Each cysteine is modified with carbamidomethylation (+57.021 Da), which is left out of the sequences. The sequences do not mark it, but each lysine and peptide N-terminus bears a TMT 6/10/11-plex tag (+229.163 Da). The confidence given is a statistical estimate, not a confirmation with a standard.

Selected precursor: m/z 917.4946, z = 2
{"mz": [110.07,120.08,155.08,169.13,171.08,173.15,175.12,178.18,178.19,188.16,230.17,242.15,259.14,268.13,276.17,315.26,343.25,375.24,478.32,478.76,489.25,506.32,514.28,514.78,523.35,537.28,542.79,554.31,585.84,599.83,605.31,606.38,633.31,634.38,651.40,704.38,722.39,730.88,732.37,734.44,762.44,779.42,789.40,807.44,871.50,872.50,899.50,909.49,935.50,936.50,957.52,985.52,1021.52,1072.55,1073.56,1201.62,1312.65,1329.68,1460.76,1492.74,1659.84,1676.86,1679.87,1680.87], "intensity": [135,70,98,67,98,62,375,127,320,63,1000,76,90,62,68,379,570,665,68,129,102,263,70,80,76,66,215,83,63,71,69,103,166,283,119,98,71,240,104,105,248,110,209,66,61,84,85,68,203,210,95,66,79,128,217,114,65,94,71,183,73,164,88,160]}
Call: LYQQHGAGLFDVTR
Estimated confidence: 0.99
Alternative assignments: nothing close
Molecular formula: C80[13C]4H129N22[15N]O23; Monoisotopic mass: 1832.9736 Da; Error: +0.6 ppm; Explained intensity: 57%; Bond coverage: 10 of 13; Organism: Homo sapiens
Identified fragments:
- 230.17: cleaved tag
- 375.24: y3
- 343.25: b1
- 315.26: a1
- 175.12: y1
- 634.38: b3
- 506.32: b2
- 762.44: b4
- 542.79: b8^2+
- 936.50: y9 13C
- 935.50: y9
- 110.07: Imm-H
- 1072.55: y10
- 734.44: a4
- 606.38: a3
- 259.14: y2-17
- 899.50: b5
- 514.78: b7^2+ 13C
- 242.15: int. AGL
- 120.08: Imm-F
- 514.28: b7^2+
- 276.17: y2
- 478.32: a2
- 807.44: y7
- 871.50: a5

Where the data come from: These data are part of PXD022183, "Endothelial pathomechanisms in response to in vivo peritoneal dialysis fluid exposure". The biological material was derived from Homo sapiens. The digest was prepared with trypsin. MS2 spectra: HCD, acquired on Q Exactive.